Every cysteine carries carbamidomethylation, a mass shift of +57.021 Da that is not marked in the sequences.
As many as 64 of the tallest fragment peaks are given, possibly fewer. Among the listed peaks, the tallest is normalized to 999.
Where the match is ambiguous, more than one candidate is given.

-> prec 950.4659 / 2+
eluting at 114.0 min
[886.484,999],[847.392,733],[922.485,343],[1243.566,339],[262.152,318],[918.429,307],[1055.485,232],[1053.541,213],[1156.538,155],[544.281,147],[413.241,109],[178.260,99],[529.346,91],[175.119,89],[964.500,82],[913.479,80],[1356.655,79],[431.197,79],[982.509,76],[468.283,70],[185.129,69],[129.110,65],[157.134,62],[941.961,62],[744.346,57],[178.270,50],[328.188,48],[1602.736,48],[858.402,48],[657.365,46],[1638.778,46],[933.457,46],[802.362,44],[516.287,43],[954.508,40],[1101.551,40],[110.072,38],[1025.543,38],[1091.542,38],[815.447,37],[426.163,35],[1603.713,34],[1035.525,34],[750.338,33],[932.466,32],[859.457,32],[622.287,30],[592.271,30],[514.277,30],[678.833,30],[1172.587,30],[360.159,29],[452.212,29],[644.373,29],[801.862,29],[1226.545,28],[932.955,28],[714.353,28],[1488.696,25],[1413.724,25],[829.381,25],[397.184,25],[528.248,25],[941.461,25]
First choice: ALIDMISTHAPGTGASDSR (0.99)
Mods: none
Precursor error: +0.9 ppm
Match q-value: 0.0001
From protein: Pilus assembly protein (RHE_PE00311, Q2K0V2)
Taxon: Rhizobium etli
Order not fixed by the main ion series: A1-L2, G12-T13, G14-D17
Annotated peaks: {"y(1)": 175.12, "y(2)": 262.15, "y(6)": 592.27, "y(8)": 750.34, "y(9)": 847.39, "y(10)": 918.43, "y(11)": 1055.49, "y(11)^2": 528.25, "y(12)": 1156.54, "y(13)": 1243.57, "y(13)^2": 622.29, "y(14)": 1356.66, "y(14)^2": 678.83, "y(15)^2": 744.35, "y(16)": 1602.74, "y(16)^2": 801.86, "y(17)^2": 858.40, "b(2)": 185.13, "b(4)": 413.24, "b(5)": 544.28, "b(6)": 657.37, "b(9)": 982.51, "b(10)": 1053.54, "b(17)": 1638.78, "y(9)-H2O": 829.38, "y(13)-NH3": 1226.55, "b(9)-H2O": 964.50, "b(10)-H2O": 1035.53, "a(2)": 157.13, "a(5)": 516.29, "a(9)": 954.51, "a(10)": 1025.54, "parent-H2O^2": 941.46, "parent-NH3^2": 941.96, "int. IDM": 360.16, "int. STHA": 397.18, "H immonium": 110.07, "y(16)^2 M+1": 802.36}

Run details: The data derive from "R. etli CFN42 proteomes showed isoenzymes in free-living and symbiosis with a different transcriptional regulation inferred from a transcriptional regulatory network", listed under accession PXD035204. The material is from Rhizobium etli CFN 42. Sample details: strain: CFN42; material: free-living cells; setting: free-living culture; time: 6 h growth; medium: minimal medium with ammonium chloride and succinate. Cleavage enzyme: trypsin. Mass spectrometer: LTQ. Fragmentation method: HCD.